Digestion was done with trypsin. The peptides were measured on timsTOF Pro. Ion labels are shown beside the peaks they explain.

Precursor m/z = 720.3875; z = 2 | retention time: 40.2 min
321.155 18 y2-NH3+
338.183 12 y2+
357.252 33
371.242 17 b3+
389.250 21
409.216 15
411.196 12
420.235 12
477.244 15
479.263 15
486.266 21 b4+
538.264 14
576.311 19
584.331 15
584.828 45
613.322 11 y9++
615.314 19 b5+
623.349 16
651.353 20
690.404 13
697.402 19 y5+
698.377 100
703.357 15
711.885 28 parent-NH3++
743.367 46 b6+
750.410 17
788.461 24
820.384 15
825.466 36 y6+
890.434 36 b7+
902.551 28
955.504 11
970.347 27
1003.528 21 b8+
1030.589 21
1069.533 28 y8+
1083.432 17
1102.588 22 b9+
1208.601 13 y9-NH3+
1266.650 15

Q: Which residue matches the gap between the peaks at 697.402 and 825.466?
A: Subtraction gives 128.064, which matches the residue mass of glutamine (Q) (128.059).

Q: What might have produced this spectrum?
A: TIRDEQFIVYR, probability 99%
Likely interfering peptide: ASIHEIVLVGGSTR (2+, m/z 719.91): y5+ 477.244, b5+ 538.264, y6+ 576.311, y8+ 788.461, y10+ 1030.589